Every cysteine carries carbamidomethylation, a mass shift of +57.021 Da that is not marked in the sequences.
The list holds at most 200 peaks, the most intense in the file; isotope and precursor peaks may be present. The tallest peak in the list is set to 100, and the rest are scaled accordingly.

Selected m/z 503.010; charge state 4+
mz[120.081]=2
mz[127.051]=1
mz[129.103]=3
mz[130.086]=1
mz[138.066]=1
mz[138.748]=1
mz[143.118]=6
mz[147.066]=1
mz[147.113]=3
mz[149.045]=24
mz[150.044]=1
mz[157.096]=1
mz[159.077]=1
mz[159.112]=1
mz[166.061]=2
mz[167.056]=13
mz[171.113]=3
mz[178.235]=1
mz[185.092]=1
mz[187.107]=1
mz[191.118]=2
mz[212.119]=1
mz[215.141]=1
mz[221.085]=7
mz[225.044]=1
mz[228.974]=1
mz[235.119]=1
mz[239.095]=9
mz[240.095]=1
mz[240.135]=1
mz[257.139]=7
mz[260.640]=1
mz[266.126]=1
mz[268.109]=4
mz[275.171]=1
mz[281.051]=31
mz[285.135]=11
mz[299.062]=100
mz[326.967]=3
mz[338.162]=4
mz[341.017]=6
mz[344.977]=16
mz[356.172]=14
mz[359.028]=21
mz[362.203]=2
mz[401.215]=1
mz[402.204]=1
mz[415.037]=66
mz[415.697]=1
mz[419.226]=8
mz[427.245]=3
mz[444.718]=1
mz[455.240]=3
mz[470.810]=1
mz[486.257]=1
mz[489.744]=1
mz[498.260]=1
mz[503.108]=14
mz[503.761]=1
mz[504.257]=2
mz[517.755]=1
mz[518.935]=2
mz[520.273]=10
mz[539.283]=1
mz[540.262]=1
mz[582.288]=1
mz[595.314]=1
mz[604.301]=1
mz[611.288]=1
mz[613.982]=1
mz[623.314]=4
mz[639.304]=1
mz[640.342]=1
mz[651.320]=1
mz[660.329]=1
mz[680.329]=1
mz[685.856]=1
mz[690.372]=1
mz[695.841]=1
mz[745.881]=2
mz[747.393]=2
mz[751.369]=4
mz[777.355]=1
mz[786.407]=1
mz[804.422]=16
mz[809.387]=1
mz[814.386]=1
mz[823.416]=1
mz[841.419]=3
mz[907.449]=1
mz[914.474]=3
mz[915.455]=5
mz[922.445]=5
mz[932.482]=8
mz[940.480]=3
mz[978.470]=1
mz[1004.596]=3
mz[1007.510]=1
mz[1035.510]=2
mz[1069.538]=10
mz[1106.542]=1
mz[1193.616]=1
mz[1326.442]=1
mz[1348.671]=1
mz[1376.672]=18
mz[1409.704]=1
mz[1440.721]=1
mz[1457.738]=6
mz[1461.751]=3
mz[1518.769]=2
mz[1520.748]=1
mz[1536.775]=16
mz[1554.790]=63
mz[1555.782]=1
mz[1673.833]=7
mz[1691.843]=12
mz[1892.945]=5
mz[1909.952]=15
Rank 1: VAFHPSSTLHQGGGLTGSQK, 99%
PTMs: none; Monoisotopic mass: 2008.0126 Da; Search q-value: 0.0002; Observed mass: 2008.011 Da
Annotated peaks:
120.08 → Imm-F
129.10 → y1-H2O+
130.09 → y1-NH3+
143.12 → a2+
147.11 → y1+
171.11 → b2+
260.64 → y5++
275.17 → y2+
356.17 → internal-AFH
362.20 → y3+
401.22 → y4-H2O+
419.23 → y4+
427.25 → a4+
455.24 → b4+
486.26 → internal-PSSTL
518.94 → y16+++
520.27 → y5+
539.28 → b10++
623.31 → internal-PSSTLH
651.32 → b13-H2O++
660.33 → b13++
680.33 → b14-NH3++
685.86 → y14++
690.37 → y7+
786.41 → y9-H2O+
804.42 → y9+
914.47 → y10-H2O+
915.46 → y10-NH3+
932.48 → y10+
1069.54 → y11+
1348.67 → a14+
1376.67 → b14+
1440.72 → y15-NH3+
1457.74 → y15+
1536.78 → y16-H2O+
1554.79 → y16+
1555.78 → y16+ iso1
1673.83 → y17-H2O+
1691.84 → y17+
1909.95 → y19+

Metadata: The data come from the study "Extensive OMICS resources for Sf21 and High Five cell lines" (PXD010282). The study covers Spodoptera frugiperda and Trichoplusia ni. Conditions of this sample: strain: High Five; material: cells; extract: tryptic peptides, high pH reversed-phase prefractionated; method: MaxQuant Andromeda peak list, HCD FTMS. Proteins were proteolysed with trypsin. Peaks come from MaxQuant's processed lists, in which most multiply charged fragments are given as 1+.